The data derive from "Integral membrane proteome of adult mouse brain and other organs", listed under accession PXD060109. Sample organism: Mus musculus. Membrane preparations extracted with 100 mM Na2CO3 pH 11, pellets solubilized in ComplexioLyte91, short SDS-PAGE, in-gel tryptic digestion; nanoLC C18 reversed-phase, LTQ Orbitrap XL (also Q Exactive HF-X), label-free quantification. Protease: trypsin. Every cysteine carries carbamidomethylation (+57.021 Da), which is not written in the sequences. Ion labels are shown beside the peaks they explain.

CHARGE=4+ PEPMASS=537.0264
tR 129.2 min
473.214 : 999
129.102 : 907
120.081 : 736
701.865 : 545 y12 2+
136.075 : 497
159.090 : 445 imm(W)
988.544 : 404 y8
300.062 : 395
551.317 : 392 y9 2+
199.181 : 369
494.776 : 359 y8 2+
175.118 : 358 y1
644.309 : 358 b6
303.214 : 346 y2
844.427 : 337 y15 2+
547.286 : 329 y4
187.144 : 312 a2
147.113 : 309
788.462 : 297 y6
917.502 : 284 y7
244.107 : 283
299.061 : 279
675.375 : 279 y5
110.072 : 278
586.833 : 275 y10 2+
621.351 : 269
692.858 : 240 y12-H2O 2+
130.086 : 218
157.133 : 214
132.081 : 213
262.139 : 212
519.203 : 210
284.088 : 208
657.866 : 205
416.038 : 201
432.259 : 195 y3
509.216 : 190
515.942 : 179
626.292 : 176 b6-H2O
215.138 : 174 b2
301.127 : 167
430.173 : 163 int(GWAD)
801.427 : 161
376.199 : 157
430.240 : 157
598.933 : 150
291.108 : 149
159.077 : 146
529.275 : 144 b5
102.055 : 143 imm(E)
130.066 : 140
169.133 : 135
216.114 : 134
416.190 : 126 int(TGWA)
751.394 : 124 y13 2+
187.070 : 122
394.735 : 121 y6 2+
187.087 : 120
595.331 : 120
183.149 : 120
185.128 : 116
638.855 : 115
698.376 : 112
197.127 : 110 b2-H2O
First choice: LTGWADVS[Formyl]DALAELKDEKR
Estimated confidence: 85%
Also possible: anything else (15%)
Modifications: formylation on S8 | Molecular formula: C93H149N25O33 | Precursor error: +0.7 ppm | From protein: Solute carrier family 2, facilitated glucose transporter member 4 (Slc2a4, P14142) | Position in protein: 247-265 | Protein's organism: Mus musculus